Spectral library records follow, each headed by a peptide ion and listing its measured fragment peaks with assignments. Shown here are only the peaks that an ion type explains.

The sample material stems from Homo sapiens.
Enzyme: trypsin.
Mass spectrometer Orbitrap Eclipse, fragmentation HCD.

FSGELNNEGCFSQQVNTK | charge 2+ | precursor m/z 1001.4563
  120.0798;32% (imm F)
  129.1017;24% (y(1)-H2O)
  147.1122;23% (y(1))
  207.1127;21% (a(2))
  216.0987;12% (internal-SQ)
  217.1003;15% (b(2)-H2O)
  235.1082;29% (b(2))
  248.1593;29% (y(2))
  345.1772;21% (y(3)-NH3)
  362.2052;74% (y(3))
  421.1767;17% (b(4))
  461.2735;40% (y(4))
  589.3326;24% (y(5))
  717.3892;17% (y(6))
  804.4218;44% (y(7))
  951.4874;26% (y(8))
  992.4650;13% (precursor-H2O++)
  1036.5016;10% (y(9)-H2O)
  1054.4972;21% (y(9))
  1111.5172;100% (y(10))
  1223.5355;15% (y(11)-NH3)
  1240.5685;48% (y(11))
  1354.5947;41% (y(12))
  1451.6082;18% (y(13)-NH3)
  1468.6537;56% (y(13))
  1564.7290;10% (y(14)-NH3)
  1581.7344;24% (y(14))
Estimated probability: 99%

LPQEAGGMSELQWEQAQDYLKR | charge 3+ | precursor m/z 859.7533
  136.0747;40% (imm Y)
  159.0910;64% (imm W)
  175.1181;100% (y(1))
  183.1488;30% (a(2))
  211.1420;22% (b(2))
  355.1617;42% (internal-PQE)
  468.2346;22% (b(4))
  579.3566;55% (y(4))
  668.8354;26% (y(10)++)
  694.3944;21% (y(5))
  822.0477;53% (y(21)+++)
  893.4730;58% (y(7))
  1000.4266;44% (b(10))
  1019.9982;30% (y(17)++)
  1021.5338;79% (y(8))
  1120.0387;25% (y(19)++)
  1150.5787;79% (y(9))
  1241.5830;22% (b(12))
  1336.6520;77% (y(10))
  1464.7136;30% (y(11))
Estimated probability: 99%

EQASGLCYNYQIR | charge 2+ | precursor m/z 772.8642
  136.0755;16% (imm Y)
  158.0923;11% (y(1)-NH3)
  175.1181;40% (y(1))
  230.1145;17% (a(2))
  240.0982;81% (b(2)-H2O)
  241.0831;10% (b(2)-NH3)
  258.1082;29% (b(2))
  311.1369;37% (b(3)-H2O)
  416.2634;13% (y(3))
  579.3254;22% (y(4))
  693.3611;32% (y(5))
  856.4276;44% (y(6))
  959.4415;100% (y(7))
  1072.5238;28% (y(8))
  1129.5491;72% (y(9))
  1216.5775;82% (y(10))
  1287.6132;82% (y(11))
Estimated probability: 99%

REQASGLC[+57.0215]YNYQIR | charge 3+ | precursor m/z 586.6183
  133.0416;36% (imm C(cam))
  136.0742;56% (imm Y)
  175.1174;47% (y(1))
  278.1154;10% (internal-YN)
  288.2028;7% (y(2))
  416.2607;11% (y(3))
  485.2501;9% (b(4))
  572.2831;15% (b(5))
  579.3257;43% (y(4))
  629.3011;100% (b(6))
  693.3683;55% (y(5))
  714.3921;52% (a(7))
  742.3862;67% (b(7))
  839.3992;18% (y(6)-NH3)
  856.4297;69% (y(6))
  902.4198;31% (b(8))
  999.4372;14% (y(7)-NH3)
  1016.4595;39% (y(7))
Estimated probability: 99%